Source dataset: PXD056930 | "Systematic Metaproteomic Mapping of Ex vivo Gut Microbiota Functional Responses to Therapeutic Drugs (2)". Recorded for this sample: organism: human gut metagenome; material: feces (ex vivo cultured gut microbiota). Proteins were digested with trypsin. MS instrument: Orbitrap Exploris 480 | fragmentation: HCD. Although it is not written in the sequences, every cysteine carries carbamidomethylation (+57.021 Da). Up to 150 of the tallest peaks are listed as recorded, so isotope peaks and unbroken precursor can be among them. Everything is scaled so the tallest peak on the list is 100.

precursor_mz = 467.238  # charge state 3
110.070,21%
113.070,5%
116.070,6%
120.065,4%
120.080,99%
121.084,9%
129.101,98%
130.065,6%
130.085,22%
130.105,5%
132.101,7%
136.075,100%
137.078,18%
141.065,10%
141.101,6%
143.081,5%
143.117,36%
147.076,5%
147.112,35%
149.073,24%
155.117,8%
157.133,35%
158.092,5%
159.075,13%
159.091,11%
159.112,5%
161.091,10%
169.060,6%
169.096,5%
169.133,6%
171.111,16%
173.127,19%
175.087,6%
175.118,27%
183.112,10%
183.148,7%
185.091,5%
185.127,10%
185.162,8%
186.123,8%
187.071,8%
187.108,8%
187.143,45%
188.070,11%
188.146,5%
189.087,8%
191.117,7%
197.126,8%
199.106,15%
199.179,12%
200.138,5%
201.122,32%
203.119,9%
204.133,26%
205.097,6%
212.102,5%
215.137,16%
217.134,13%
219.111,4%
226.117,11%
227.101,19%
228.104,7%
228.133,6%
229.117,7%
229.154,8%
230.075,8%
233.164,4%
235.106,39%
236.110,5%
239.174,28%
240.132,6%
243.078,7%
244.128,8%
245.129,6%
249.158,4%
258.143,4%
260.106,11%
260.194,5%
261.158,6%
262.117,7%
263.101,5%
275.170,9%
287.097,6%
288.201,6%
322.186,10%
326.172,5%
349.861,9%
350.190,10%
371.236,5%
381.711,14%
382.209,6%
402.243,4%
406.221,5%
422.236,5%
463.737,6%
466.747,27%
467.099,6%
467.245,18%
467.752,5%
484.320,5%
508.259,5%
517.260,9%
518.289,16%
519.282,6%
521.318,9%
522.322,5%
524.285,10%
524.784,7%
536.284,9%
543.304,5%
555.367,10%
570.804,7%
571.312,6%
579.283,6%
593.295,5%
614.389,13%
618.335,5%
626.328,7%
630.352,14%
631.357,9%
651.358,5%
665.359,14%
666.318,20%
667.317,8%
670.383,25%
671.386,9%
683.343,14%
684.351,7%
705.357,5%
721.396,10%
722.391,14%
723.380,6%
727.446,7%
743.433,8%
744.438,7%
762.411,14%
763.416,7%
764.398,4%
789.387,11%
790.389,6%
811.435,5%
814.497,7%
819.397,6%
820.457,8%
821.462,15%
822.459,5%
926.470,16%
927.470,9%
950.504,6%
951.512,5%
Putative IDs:
  MQTIDKFNFAGK [secure, 99%]
Intensity explained: 25%; Bonds covered: 9 of 11; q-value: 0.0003; Residues the ladder does not order: M1-Q2, T3-I4
Assigned peaks: y1+ 147.112; y2+ 204.133; y3+ 275.170; y4+ 422.236; y5+ 536.284; y6+ 683.343; y7+ 811.435; y7++ 406.221; y8+ 926.470; y8++ 463.737; y10++ 570.804; b2+ 260.106; y1-H2O+ 129.101; y1-NH3+ 130.085; y2-H2O+ 186.123; y2-NH3+ 187.108; y3-NH3+ 258.143; y6-NH3+ 666.318; b2-NH3+ 243.078; imm. F 120.080; imm. F isotope 121.084; y1-H2O+ isotope 130.105; y6-NH3+ isotope 667.317; y6+ isotope 684.351; y8+ isotope 927.470